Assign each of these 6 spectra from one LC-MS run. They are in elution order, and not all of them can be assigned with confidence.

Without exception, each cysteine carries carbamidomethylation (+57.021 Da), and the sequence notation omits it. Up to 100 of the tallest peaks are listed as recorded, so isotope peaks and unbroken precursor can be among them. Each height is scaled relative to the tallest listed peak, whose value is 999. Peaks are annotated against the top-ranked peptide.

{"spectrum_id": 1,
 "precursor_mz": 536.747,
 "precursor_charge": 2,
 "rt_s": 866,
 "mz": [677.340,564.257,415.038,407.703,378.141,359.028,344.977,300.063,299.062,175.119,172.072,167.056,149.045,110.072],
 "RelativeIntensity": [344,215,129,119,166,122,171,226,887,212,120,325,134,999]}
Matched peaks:
* 175.119 = y1 +R
* 564.257 = y4 +CTQ
* 677.340 = y5 +L
* 407.703 = y6^2 +H
* 378.141 = b3-18
* 110.072 = Imm-H
Leading candidate: EEHLCTQR
Probability correct: 0.95
Matched intensity: 49% | Backbone bonds with an ion: 4 of 7

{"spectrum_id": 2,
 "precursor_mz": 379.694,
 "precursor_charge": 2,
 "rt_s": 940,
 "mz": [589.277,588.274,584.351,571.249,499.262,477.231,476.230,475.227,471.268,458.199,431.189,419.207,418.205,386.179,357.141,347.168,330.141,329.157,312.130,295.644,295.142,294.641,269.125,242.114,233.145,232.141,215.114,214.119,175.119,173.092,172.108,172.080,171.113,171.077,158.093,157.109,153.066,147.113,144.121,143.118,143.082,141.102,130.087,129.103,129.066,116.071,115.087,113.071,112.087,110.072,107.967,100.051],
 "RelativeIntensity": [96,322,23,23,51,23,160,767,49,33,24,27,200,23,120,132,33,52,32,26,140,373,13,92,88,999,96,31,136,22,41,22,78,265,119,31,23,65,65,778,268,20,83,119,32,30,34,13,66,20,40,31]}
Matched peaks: none
Leading candidate: unidentified

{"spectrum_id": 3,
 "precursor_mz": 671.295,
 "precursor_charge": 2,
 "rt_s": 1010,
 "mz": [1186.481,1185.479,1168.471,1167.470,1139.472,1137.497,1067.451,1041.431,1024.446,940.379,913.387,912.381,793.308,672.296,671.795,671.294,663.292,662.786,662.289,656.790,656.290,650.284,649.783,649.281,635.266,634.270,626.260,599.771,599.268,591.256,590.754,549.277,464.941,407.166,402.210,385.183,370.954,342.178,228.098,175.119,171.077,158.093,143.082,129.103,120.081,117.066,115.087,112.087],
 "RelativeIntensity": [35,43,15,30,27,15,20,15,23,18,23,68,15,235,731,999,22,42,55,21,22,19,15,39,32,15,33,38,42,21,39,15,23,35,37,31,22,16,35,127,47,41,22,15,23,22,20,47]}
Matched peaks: none
Leading candidate: none found

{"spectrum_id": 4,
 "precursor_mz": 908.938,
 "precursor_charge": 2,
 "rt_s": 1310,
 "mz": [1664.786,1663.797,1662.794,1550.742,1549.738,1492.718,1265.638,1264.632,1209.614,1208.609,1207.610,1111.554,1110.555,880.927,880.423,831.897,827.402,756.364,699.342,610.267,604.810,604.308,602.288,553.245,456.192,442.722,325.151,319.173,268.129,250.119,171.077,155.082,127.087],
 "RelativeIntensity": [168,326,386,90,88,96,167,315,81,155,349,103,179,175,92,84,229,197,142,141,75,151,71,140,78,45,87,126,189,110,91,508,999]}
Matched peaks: none
Leading candidate: none found

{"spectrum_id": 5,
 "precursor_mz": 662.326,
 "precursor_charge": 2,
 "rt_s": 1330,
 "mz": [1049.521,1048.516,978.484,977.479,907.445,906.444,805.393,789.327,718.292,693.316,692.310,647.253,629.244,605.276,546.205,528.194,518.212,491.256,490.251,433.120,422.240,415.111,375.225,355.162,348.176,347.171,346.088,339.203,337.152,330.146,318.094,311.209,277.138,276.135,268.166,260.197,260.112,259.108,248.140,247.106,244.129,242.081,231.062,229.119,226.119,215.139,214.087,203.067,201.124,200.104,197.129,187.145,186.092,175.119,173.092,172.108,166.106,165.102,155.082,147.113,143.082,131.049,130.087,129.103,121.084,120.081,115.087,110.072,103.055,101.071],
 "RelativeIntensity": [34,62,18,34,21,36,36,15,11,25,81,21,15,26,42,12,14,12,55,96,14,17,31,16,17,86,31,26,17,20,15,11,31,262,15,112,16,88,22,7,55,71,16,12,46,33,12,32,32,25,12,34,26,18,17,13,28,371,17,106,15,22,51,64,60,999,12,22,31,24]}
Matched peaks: none
Leading candidate: no reliable match

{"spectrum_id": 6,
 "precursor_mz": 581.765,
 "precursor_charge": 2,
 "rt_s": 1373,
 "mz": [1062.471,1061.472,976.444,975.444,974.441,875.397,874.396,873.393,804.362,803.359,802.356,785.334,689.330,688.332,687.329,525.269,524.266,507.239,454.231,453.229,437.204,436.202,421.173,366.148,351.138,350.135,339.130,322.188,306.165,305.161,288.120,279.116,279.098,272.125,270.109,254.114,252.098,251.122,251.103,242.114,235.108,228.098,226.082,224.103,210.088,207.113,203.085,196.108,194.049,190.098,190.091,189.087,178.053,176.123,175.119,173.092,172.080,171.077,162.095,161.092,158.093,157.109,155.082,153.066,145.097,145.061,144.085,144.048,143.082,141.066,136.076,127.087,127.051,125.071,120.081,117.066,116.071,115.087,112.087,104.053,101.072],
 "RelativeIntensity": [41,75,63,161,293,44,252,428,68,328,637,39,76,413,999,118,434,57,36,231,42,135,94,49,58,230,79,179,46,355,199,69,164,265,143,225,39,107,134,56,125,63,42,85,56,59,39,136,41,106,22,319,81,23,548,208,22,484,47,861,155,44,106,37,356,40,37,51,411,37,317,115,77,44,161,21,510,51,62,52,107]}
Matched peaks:
* 175.119 = y1 +R
* 322.188 = y2 +F
* 453.229 = y3 +M
* 524.266 = y4 +A
* 687.329 = y5 +Y
* 802.356 = y6 +D
* 873.393 = y7 +A
* 974.441 = y8 +T
* 1061.472 = y9 +S
* 189.087 = b2 +TS
* 157.109 = y1-18
* 158.093 = y1-17
* 305.161 = y2-17
* 436.202 = y3-17
* 507.239 = y4-17
* 785.334 = y6-17
* 171.077 = b2-18
* 272.125 = b3-18
* 161.092 = a2
* 145.097 = int(TA-28)
* 155.082 = int(TA-18)
* 173.092 = int(TA)
* 203.085 = int(AM)
* 207.113 = int(YA-28)
* 235.108 = int(YA)
* 251.103 = int(DY-28)
* 251.122 = int(MF-28)
* 270.109 = int(TAD-18)
* 279.098 = int(DY)
* 279.116 = int(MF)
* 288.120 = int(TAD)
* 350.135 = int(ADY)
* 366.148 = int(YAM)
* 421.173 = int(ADYA)
* 104.053 = Imm-M
* 112.087 = Imm-R-17
* 120.081 = Imm-F
* 136.076 = Imm-Y
* 162.095 = a2 isotope
* 172.080 = b2-18 isotope
* 176.123 = y1 isotope
* 190.091 = b2 isotope
* 306.165 = y2-17 isotope
* 351.138 = int(ADY) isotope
* 437.204 = y3-17 isotope
* 454.231 = y3 isotope
* 525.269 = y4 isotope
* 688.332 = y5 isotope
* 689.330 = y5 2nd isotope
* 803.359 = y6 isotope
* 804.362 = y6 2nd isotope
* 874.396 = y7 isotope
* 875.397 = y7 2nd isotope
* 975.444 = y8 isotope
* 976.444 = y8 2nd isotope
* 1062.471 = y9 isotope
Leading candidate: TSTADYAMFR
Probability correct: 0.99
Matched intensity: 81% | Backbone bonds with an ion: 9 of 9 | Protein's organism: Mus musculus

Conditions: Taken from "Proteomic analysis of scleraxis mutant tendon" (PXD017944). Origin (species): Mus musculus. The sample: material: plantaris tendon; genotype: wild type; treatment: mechanical overload; time: 7 days overload; extract: 4 M guanidine-HCl soluble fraction. Proteins were digested with trypsin. Tandem mass spectra were obtained on Q Exactive.